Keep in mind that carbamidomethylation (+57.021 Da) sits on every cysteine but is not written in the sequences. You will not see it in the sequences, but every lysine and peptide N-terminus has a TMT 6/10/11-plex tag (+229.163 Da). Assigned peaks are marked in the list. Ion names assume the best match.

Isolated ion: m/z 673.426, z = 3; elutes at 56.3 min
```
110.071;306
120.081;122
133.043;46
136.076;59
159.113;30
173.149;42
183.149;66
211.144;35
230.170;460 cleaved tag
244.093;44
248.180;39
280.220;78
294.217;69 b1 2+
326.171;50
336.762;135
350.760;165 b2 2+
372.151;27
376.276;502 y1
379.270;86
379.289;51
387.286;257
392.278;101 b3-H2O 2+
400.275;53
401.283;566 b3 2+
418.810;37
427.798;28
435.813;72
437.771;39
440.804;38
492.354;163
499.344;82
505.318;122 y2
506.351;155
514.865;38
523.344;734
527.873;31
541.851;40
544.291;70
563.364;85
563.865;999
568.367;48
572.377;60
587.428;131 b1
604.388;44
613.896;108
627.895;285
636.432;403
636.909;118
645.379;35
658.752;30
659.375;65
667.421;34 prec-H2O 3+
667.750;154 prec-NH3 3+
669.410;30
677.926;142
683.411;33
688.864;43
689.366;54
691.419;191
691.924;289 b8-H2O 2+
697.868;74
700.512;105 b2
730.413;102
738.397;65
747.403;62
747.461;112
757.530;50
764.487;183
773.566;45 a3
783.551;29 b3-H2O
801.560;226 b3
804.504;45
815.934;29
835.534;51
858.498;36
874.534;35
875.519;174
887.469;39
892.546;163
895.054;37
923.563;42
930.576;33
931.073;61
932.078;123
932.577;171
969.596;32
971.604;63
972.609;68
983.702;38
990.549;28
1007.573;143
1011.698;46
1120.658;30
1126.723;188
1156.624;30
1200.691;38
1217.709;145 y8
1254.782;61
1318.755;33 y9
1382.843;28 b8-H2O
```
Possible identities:
  KLTDLQRSLEK 0.80
Observed mass: 2017.256 Da

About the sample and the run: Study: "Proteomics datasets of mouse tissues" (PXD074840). Taxon: Mus musculus. Recorded for this sample: strain: C57BL/6N; sex: male and female mixed in TMT set. Peptides were generated by digestion with trypsin. MS instrument: Orbitrap Exploris 240 | fragmentation: HCD.